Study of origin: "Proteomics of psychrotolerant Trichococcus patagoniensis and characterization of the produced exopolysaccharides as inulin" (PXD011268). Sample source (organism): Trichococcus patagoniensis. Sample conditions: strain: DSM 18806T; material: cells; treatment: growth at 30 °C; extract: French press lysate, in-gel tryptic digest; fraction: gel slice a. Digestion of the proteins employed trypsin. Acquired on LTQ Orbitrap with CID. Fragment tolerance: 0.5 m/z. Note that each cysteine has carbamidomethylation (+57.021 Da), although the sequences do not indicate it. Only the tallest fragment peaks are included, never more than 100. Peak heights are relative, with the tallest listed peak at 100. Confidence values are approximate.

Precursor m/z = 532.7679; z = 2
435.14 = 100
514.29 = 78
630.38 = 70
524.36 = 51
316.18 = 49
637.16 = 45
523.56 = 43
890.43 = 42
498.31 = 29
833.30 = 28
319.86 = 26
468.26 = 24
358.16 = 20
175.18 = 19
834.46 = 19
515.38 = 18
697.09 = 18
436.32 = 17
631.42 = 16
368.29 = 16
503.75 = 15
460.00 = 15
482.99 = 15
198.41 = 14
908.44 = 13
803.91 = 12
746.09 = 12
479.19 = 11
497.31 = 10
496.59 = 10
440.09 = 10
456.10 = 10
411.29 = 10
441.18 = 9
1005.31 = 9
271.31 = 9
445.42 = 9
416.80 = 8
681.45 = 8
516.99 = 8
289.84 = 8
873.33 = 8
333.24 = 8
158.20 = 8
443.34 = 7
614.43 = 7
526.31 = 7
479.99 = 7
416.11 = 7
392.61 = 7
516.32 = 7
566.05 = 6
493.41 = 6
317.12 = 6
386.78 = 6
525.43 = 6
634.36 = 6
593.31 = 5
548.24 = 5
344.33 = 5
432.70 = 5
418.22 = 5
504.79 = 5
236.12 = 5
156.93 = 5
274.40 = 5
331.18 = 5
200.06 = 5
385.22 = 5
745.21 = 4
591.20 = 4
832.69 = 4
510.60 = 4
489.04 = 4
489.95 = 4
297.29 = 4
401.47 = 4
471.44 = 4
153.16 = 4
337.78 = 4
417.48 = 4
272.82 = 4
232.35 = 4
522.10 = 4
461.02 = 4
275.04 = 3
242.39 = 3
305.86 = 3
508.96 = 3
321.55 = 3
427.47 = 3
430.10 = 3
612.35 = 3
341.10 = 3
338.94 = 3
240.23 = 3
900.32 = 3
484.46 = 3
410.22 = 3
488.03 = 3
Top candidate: RYDMAPVGR
Estimated probability: 0.99
Modifications: none
Backbone bonds with an ion: 6 of 8
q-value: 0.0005
Protein's organism: Trichococcus patagoniensis
Neutral mass: 1063.521 Da
Residues whose order the peaks leave open: Y2-D3, M4-A5
Identified fragments: y1 = 175.18, y3 = 331.18, y4-NH3 = 411.29, b3-NH3 = 418.22, b3 = 435.14, b3 13C = 436.32, precursor-H2O++ = 523.56, b4-H2O = 548.24, y6 = 630.38, y6 13C = 631.42, b5 = 637.16, b7 = 833.30, b7 13C = 834.46, b8-NH3 = 873.33, b8 = 890.43, y8 = 908.44